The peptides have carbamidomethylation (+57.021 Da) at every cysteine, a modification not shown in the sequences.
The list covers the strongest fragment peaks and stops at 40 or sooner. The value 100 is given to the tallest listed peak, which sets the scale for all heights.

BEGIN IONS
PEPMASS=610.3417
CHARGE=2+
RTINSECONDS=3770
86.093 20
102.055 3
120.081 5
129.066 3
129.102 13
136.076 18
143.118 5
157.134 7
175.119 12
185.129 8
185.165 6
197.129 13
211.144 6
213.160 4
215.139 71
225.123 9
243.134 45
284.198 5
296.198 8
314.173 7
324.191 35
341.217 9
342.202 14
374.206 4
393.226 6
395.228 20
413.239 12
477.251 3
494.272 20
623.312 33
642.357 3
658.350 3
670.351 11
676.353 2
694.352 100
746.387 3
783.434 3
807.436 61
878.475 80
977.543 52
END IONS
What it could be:
1. EIVALAETFAR (prob. 90%)
Modified residues: none
Calculated monoisotopic mass: 1218.6608 Da
Backbone bonds with an ion: 8 of 10
Precursor neutral mass: 1218.669 Da
Peak labels: 102.055 is a1, 120.081 is imm(F), 157.134 is internal AL-CO, 175.119 is y1, 185.129 is internal AL, 185.165 is internal IV-CO, 213.160 is internal IV, 215.139 is a2, 225.123 is b2-H2O, 243.134 is b2, 284.198 is internal IVA, 314.173 is internal LAE, 324.191 is b3-H2O, 342.202 is b3, 393.226 is y3, 395.228 is b4-H2O, 413.239 is b4, 494.272 is y4, 623.312 is y5, 694.352 is y6, 807.436 is y7, 878.475 is y8, 977.543 is y9

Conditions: The sample under study is from Sordaria macrospora. Sample details: strain: R19027 (wild type); genotype: wild type; genome: PRJNA391581; material: mycelium; time: 7 days; medium: BMM liquid medium; method: trypsin digestion, pH 8. The enzyme used for digestion was trypsin.